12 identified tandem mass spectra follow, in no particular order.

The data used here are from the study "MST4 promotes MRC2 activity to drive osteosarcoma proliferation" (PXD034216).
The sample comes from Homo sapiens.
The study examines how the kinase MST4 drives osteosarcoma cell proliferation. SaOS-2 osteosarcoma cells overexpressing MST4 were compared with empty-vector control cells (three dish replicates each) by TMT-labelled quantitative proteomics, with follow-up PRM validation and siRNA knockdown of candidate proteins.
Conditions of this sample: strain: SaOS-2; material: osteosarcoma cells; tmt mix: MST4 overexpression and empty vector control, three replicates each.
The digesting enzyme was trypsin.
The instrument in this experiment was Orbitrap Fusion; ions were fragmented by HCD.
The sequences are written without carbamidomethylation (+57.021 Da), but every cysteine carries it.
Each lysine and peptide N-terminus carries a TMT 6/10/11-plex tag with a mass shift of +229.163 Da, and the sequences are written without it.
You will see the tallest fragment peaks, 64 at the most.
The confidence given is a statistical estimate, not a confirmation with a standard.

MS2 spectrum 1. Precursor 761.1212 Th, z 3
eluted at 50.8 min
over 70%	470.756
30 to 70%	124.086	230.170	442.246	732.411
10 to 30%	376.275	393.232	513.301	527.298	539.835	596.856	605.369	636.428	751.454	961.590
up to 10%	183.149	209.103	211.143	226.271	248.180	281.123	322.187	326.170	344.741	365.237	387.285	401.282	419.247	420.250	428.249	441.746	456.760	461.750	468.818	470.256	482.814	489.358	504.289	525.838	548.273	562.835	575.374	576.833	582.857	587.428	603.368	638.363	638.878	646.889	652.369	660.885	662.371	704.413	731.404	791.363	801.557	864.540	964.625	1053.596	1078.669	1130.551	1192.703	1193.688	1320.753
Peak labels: y1 376.275; y2 489.358; y3 636.428; y4 751.454; y5 864.540; y6 961.590; b1 587.428; b2(2+) 344.741; b3 801.557; b3(2+) 401.282; b4 964.625; b4(2+) 482.814; b5 1078.669; b5(2+) 539.835; b6 1192.703; b6(2+) 596.856; b7 1320.753; b7(2+) 660.885; b7-NH3(2+) 652.369; internal-PID 326.170; tag ion 230.170
Top hit: KTLYNNQPIDFLK
How sure: 0.99
Matched intensity: 27%; Residues whose order the peaks leave open: none

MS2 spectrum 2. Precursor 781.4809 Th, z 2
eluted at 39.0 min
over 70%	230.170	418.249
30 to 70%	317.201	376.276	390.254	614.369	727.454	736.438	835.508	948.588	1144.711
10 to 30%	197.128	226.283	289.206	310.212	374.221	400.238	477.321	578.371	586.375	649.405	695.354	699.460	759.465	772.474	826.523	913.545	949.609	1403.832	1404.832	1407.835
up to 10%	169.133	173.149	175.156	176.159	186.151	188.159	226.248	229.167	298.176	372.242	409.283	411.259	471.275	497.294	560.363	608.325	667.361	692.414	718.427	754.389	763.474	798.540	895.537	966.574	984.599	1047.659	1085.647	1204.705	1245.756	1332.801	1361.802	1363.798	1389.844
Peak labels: y1 376.276; y2 477.321; y3 578.371; y4 649.405; y5 736.438; y6 835.508; y7 948.588; y8 1047.659; y9 1144.711; y10 1245.756; b1 317.201; b2 418.249; b4 614.369; b5 727.454; b6 826.523; b7 913.545; b8 984.599; b9 1085.647; y3-H2O 560.363; y5-H2O 718.427; b2-H2O 400.238; b3-H2O 497.294; b7-H2O 895.537; b8-H2O 966.574; a1 289.206; a2 390.254; a4 586.375; a5 699.460; prec-H2O(2+) 772.474; internal-PV-CO 169.133; internal-PV 197.128; internal-TPV 298.176; internal-PVI 310.212; internal-PVIV 409.283; internal-TPVI 411.259; tag ion 230.170
Top hit: STPVIVSATTK
How sure: 0.99
Matched intensity: 79%; Residues whose order the peaks leave open: none

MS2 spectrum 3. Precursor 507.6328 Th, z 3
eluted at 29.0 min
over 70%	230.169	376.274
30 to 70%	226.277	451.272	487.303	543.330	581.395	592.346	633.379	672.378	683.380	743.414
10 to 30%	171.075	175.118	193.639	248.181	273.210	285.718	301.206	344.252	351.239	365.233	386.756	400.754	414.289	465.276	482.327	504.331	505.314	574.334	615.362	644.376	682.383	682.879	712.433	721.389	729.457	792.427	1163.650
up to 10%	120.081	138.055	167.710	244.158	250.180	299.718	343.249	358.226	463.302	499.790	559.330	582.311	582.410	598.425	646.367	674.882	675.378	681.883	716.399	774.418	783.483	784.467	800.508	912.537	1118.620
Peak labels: y1 376.274; y2 505.314; y3 592.346; y4 721.389; y5 792.427; b1(2+) 193.639; b2(2+) 250.180; b3 598.425; b3(2+) 299.718; b4 729.457; b4(2+) 365.233; b5 800.508; b5(2+) 400.754; b6(2+) 465.276; y2-H2O 487.303; y2-H2O(2+) 244.158; y3-H2O 574.334; y5-H2O 774.418; b2-NH3 482.327; b3-NH3 581.395; b4-NH3 712.433; b5-NH3 783.483; b7-H2O(2+) 499.790; tag ion 230.169
Top hit: RLVMAESEK
How sure: 0.99
Matched intensity: 46%; Residues whose order the peaks leave open: none

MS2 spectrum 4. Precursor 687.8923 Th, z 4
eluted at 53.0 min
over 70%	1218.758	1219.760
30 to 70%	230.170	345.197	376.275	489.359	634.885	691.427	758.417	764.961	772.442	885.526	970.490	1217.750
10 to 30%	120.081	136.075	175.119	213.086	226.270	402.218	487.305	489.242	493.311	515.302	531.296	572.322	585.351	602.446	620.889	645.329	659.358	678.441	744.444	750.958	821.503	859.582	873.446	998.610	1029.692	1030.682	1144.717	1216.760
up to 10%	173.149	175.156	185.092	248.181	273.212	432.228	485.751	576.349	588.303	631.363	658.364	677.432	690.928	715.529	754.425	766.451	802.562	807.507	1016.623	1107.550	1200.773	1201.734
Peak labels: y1 175.119; y5 489.242; y6 588.303; y7 645.329; y8 758.417; y9 873.446; y10 970.490; y10(2+) 485.751; y11 1107.550; b1 345.197; b2 432.228; b3 531.296; b5(2+) 493.311; b7(2+) 585.351; b8(2+) 634.885; b9(2+) 691.427; b10(2+) 764.961; b11(2+) 821.503; b7-H2O(2+) 576.349; imm F 120.081; tag ion 230.170
Top hit: DSVPKPSVLFLHPDLGVGGAER
How sure: 0.99
Matched intensity: 35%; Residues whose order the peaks leave open: P4-K5, P6-S7, G18-E21

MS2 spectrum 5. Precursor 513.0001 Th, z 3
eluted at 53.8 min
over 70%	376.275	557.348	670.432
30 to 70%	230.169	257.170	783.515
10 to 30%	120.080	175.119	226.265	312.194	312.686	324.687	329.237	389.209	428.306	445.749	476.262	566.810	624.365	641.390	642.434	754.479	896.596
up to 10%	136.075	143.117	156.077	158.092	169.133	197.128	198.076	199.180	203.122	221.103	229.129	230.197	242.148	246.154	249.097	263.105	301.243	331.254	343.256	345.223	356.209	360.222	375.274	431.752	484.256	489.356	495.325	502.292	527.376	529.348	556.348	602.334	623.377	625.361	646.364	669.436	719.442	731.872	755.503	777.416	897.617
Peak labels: y1 376.275; y2(2+) 257.170; y3 641.390; y4 754.479; b1 329.237; b2 428.306; b3 557.348; b4 670.432; b5 783.515; b6 896.596; y2-H2O 495.325; y3-H2O 623.377; y3-NH3 624.365; y3-NH3(2+) 312.686; a1 301.243; a3 529.348; a4 642.434; internal-LQ 242.148; tag ion 230.169
Top hit: VVELLLQHK
How sure: 0.99
Matched intensity: 66%; Residues whose order the peaks leave open: none

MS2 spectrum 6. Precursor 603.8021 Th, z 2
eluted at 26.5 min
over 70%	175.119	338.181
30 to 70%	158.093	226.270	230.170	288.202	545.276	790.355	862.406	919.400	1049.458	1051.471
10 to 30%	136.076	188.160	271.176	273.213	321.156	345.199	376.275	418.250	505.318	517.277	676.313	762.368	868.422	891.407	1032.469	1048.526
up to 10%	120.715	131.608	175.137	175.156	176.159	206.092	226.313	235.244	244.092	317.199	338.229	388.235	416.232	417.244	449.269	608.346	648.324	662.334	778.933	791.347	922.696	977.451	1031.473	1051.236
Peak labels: y1 175.119; y2 288.202; y3 417.244; y5 662.334; y7 862.406; b1 345.199; b2 416.232; b3 545.276; b4 676.313; b5 790.355; b6 919.400; y1-NH3 158.093; y2-NH3 271.176; a1 317.199; a2 388.235; a3 517.277; a4 648.324; a5 762.368; a6 891.407; internal-NE 244.092; tag ion 230.170
Top hit: DAEMNELR
How sure: 0.99
Matched intensity: 56%; Residues whose order the peaks leave open: none

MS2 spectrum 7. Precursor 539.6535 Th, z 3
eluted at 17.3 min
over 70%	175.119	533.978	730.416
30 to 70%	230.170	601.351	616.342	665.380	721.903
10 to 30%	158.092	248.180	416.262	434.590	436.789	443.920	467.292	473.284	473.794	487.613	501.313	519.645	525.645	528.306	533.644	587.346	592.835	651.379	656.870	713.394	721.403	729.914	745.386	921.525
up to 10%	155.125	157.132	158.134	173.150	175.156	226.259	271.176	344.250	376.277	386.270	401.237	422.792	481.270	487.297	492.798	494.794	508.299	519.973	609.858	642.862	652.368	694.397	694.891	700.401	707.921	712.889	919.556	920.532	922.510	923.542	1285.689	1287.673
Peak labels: y1 175.119; y3 416.262; y5 616.342; y6 745.386; b1 386.270; b3(2+) 436.789; b4(2+) 501.313; b6(2+) 601.351; b7(2+) 665.380; y1-NH3 158.092; y2-NH3 271.176; b4-NH3(2+) 492.798; b6-NH3(2+) 592.835; b7-NH3(2+) 656.870; prec-NH3(3+) 533.978; tag ion 230.170
Top hit: RKEEAEQLR
How sure: 0.99
Matched intensity: 44%; Residues whose order the peaks leave open: K2-E3, A5-E6

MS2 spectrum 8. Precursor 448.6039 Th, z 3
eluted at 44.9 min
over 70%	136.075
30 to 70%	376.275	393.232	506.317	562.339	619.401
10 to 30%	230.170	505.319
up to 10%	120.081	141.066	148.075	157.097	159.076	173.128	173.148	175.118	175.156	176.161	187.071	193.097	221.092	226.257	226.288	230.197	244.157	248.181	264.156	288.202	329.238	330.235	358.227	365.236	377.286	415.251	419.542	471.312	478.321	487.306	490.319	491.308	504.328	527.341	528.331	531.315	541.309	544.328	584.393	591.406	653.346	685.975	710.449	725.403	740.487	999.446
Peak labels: y1 376.275; y2 505.319; y3 562.339; y4 725.403; b1 393.232; b2 506.317; b3 619.401; y2-H2O 487.306; y2-H2O(2+) 244.157; y3-H2O 544.328; a1 365.236; a2 478.321; a3 591.406; internal-GE-CO 159.076; internal-GE 187.071; internal-YG-CO 193.097; internal-YG 221.092; imm Y 136.075; tag ion 230.170
Top hit: YLLYGEK
How sure: 0.98
Matched intensity: 82%; Residues whose order the peaks leave open: none

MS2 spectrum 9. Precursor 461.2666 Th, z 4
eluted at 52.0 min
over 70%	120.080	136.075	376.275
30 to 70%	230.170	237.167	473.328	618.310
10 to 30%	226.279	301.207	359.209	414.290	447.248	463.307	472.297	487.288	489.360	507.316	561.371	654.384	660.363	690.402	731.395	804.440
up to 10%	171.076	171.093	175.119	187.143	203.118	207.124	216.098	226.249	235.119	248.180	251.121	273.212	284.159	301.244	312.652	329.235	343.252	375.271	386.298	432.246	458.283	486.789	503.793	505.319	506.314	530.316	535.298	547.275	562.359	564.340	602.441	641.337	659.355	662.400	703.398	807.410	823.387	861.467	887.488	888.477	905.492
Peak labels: y1 376.275; y2 473.328; y2(2+) 237.167; b1 301.207; b2 414.290; b4 690.402; b5 804.440; b6 905.492; b6-H2O 887.488; a1 273.212; a2 386.298; internal-NT 216.098; imm F 120.080; imm Y 136.075; tag ion 230.170
Top hit: AIFENTLSTYPK
How sure: 0.99
Matched intensity: 58%; Residues whose order the peaks leave open: F3-E4, L7-Y10

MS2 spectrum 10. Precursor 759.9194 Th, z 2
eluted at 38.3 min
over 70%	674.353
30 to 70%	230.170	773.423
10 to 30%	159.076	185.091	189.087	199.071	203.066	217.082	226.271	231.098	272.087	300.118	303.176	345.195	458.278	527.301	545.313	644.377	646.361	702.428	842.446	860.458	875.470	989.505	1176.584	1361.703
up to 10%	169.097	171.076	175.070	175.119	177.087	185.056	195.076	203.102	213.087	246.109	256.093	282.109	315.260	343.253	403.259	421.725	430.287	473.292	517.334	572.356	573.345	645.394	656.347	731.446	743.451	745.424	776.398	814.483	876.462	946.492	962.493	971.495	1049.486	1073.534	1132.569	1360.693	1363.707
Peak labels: y1 175.119; y2 303.176; y7 776.398; y8 875.470; y9 946.492; y11 1176.584; b1 343.253; b3 573.345; b4 644.377; b5 743.451; b6 814.483; a1 315.260; tag ion 230.170
Top hit: ITEAVATATEQR
How sure: 0.90
Matched intensity: 22%; Residues whose order the peaks leave open: T2-E3, T7-E10

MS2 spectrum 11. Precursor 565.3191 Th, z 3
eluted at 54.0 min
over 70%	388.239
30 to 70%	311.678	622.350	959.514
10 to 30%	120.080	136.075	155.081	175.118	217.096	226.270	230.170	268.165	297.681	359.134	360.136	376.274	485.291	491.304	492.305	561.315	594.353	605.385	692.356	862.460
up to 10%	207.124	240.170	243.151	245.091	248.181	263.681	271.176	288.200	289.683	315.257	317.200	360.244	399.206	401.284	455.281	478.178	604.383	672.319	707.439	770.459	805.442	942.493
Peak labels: y1 175.118; y2 288.200; y3 401.284; y4 561.315; y5 692.356; y6 805.442; y7 862.460; y8 959.514; b1 317.200; b2 388.239; b3 485.291; b4 622.350; b4(2+) 311.678; y2-NH3 271.176; y8-NH3 942.493; a2 360.244; a4 594.353; internal-PG 155.081; internal-LPG 268.165; internal-PGLM 399.206; internal-PGLMCL 672.319; tag ion 230.170
Top hit: SAPHLPGLMCLLR
How sure: 0.99
Matched intensity: 61%; Residues whose order the peaks leave open: none

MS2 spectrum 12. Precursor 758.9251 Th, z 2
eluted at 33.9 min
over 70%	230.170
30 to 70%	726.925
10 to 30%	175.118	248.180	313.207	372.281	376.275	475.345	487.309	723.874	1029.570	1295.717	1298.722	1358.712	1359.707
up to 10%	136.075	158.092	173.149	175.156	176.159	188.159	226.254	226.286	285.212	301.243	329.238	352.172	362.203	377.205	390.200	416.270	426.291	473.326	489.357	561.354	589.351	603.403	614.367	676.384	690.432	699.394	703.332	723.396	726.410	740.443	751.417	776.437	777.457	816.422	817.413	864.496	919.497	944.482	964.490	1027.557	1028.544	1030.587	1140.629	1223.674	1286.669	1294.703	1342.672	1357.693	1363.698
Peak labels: y1 376.275; y2 489.357; y3 603.403; y4 690.432; y5 777.457; y6 864.496; y7 1027.557; b1 377.205; b2-CH4SO 426.291; b3-CH4SO 589.351; b4-CH4SO 676.384; b7-CH4SO 964.490; prec-CH4SO(2+) 726.925; imm Y 136.075; tag ion 230.170
Top hit: M(+15.99)IYSSSNLK
How sure: 0.90
Matched intensity: 40%; Residues whose order the peaks leave open: none